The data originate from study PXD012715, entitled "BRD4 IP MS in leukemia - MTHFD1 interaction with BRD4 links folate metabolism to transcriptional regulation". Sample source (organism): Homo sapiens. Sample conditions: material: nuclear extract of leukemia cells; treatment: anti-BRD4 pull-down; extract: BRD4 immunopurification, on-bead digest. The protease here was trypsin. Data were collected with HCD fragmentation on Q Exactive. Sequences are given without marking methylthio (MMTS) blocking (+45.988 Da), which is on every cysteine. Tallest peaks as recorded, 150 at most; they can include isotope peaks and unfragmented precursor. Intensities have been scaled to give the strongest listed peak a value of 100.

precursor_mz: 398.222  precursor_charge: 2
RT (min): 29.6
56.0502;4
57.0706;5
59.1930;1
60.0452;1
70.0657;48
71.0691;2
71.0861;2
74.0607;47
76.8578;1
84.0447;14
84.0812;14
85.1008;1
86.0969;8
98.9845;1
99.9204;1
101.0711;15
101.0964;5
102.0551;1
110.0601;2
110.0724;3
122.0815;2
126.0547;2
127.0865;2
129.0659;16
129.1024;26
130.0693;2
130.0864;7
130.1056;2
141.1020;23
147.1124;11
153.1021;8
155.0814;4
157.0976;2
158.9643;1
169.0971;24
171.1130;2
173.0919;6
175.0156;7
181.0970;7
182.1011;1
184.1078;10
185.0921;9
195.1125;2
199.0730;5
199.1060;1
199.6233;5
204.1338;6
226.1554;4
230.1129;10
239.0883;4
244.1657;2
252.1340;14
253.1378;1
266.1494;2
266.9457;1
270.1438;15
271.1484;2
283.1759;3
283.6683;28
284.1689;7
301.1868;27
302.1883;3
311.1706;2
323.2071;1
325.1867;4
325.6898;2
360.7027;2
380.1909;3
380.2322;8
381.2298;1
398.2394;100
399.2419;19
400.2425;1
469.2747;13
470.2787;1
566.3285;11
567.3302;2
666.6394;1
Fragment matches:
147.1124: y1
204.1338: y2
301.1868: y3
199.6233: y4^2
469.2747: y5
566.3285: y6
283.6683: y6^2
129.0659: b2
230.1129: b3
129.1024: y1-18
130.0864: y1-17
283.1759: y3-18
325.1867: y7-18^2
360.7027: y8-18^2
380.1909: b5-18
101.0711: a2
252.1340: int PPG
266.1494: int PAP
270.1438: int ATP
70.0657: Imm-P
74.0607: Imm-T
84.0812: Imm-K-17
71.0691: Imm-P+i
130.0693: b2+i
130.1056: y1-18+i
253.1378: int PPG+i
271.1484: int ATP+i
284.1689: y6^2+i
302.1883: y3+i
325.6898: y7-18^2+i
470.2787: y5+i
567.3302: y6+i
Ranked matches:
#1 GATPAPPGK | 99%
PTMs: none; Elemental formula: C35H58N10O11; Calculated monoisotopic mass: 794.4287 Da; Explained intensity: 53%; Bonds covered: 7 of 8; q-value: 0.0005; Species: Homo sapiens; Neutral mass: 794.429 Da; Order not fixed by the main ion series: G1-A2